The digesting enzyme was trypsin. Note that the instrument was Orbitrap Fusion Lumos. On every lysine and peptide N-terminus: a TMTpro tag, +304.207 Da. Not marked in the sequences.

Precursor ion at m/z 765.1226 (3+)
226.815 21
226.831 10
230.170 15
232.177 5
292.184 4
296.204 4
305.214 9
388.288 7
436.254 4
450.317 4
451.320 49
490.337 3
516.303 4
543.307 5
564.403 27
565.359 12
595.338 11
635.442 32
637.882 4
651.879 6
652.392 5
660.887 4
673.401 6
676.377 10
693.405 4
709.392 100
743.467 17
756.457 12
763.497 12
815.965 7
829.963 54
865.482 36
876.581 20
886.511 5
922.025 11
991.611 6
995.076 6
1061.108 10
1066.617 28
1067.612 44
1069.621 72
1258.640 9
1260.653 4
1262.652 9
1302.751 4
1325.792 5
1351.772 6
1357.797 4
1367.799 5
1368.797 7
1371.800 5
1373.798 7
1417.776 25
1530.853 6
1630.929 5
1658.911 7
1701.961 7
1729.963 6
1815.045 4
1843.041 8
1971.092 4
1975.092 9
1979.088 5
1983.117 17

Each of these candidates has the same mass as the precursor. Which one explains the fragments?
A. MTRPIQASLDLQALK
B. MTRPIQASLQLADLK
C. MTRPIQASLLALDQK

MTRPIQASLDLQALK, choice A.

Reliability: almost certain
Fragment annotation: 709.392 = b10++; 829.963 = b12++; 451.320 = y1; 865.482 = b13++; 635.442 = y3; 564.403 = y2; 1417.776 = b10; 876.581 = y5; 763.497 = y4; 922.025 = b14++; 595.338 = b8++; 676.377 = b3-NH3; 305.214 = tag ion; 1843.041 = b14; 1373.798 = y10-NH3; 1701.961 = a13; 1658.911 = b12; 991.611 = y6; 1530.853 = b11; 1729.963 = b13; 651.879 = b9++; 1630.929 = a12; 543.307 = b7-NH3++; 886.511 = b5-NH3; 693.405 = b3; 516.303 = b6++; 1815.045 = a14; 1302.751 = b9; 436.254 = b1